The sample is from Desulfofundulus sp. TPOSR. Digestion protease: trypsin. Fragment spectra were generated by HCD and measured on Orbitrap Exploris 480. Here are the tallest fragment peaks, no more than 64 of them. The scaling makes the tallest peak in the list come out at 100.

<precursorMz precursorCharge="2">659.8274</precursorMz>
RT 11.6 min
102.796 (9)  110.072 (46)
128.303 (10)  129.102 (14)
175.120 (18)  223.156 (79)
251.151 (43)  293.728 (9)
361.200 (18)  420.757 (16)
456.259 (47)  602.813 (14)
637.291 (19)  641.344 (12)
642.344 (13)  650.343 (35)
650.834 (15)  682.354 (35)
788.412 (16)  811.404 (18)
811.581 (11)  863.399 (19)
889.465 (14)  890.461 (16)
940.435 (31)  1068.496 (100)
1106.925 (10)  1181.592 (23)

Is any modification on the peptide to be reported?
None to report.

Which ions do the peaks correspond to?
175.12 y1 | 456.26 y4 | 682.35 y6 | 811.40 y7 | 940.44 y8 | 1068.50 y9 | 1181.59 y10 | 251.15 b2 | 637.29 b5 | 863.40 b7 | 361.20 b3-H2O | 223.16 a2 | 110.07 immonium H

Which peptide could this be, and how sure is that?
HIQEEPEPPSR (99%)

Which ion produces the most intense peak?
It is y9 at m/z 1068.496: the last 9 residues (QEEPEPPSR), charge 1+.

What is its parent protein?
non-specific serine/threonine protein kinase (pknB, A0A6N7IVQ8, Desulfofundulus thermobenzoicus), residues 221 to 231.